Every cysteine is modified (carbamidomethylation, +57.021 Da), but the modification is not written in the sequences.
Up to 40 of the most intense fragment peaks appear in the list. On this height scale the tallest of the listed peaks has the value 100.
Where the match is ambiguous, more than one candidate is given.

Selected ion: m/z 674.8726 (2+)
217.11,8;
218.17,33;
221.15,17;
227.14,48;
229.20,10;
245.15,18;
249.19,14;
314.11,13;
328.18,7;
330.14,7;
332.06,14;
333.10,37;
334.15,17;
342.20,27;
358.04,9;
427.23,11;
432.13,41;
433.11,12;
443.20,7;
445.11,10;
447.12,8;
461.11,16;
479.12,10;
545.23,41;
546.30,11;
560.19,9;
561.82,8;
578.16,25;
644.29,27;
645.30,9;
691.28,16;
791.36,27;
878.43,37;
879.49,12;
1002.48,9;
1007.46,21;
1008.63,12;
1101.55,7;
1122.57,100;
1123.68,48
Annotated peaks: y2 = 218.17; y3 = 333.10; y4 = 432.13; y5 = 545.23; y6 = 644.29; y7 = 791.36; y8 = 878.43; y9 = 1007.46; y10 = 1122.57; y10²⁺ = 561.82; b2 = 227.14; b3 = 342.20; a3 = 314.11; a4 = 443.20; y4+i = 433.11; y5+i = 546.30; y6+i = 645.30; y8+i = 879.49; y9+i = 1008.63; y10+i = 1123.68
Hits:
* LLDESFVIVDAK - 99%
Modifications: none
Chemical formula: C62H101N13O20
Calculated monoisotopic mass: 1347.7286 Da
Matched intensity: 70%
Cleavages seen: 9 of 11
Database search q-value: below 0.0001
Organism: Bacillus subtilis
Observed mass: 1347.731 Da

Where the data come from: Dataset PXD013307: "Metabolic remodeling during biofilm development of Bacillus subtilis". The sample was sourced from Bacillus subtilis subsp. subtilis NCIB 3610 = ATCC 6051 = DSM 10. For digestion, trypsin was used. Fragment ions were generated by HCD. Fragment tolerance: 0.5 m/z.